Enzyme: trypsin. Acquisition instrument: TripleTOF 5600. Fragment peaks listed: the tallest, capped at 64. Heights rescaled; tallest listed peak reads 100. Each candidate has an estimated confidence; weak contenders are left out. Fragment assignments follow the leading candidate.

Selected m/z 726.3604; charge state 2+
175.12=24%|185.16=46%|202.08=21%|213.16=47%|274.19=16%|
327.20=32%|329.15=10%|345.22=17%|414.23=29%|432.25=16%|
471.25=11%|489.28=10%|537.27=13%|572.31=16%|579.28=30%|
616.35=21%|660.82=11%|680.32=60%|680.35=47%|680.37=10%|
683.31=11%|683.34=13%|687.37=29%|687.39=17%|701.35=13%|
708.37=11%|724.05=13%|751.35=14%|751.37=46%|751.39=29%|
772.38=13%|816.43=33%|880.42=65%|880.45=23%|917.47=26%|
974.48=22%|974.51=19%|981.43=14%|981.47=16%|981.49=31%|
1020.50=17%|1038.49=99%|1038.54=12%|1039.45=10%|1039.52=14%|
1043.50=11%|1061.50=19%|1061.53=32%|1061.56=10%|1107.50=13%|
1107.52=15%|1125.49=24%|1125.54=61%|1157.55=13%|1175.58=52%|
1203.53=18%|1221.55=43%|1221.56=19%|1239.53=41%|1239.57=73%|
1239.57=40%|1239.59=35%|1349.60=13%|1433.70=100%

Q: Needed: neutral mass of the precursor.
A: 1450.706 Da. Working: subtract the proton mass 1.00728 from the m/z, then multiply by 2.

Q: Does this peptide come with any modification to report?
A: Reportable modification: yes; oxidation on M10.

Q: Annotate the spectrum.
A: 1038.49 is y10, 1239.57 is y12, 880.42 is y8, 1125.54 is y11, 213.16 is b2, 680.35 is y6, 185.16 is a2, 751.37 is y7, 1221.55 is y12-H2O, 816.43 is y8-CH4SO, 327.20 is b3, 579.28 is y5, 414.23 is b4, 917.47 is y9-CH4SO, 175.12 is y1, 202.08 is internal NS, 616.35 is y6-CH4SO, 345.22 is y3, 981.47 is y9, 274.19 is y2, 572.31 is b6, 1107.50 is b11, 683.34 is b7-H2O, 701.35 is b7, 772.38 is b8, 471.25 is b5, 660.82 is y13-H2O(2+), 1043.50 is b11-CH4SO

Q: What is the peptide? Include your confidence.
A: LVNSGTEATM[Oxidation]SAVR
Confidence in the match: 0.99

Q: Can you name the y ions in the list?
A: y1, y2, y3, y5, y6, y7, y8, y9, y10, y11 and y12.

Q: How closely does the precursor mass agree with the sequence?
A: From the calculated m/z, 726.3616, an error of -1.6 ppm follows.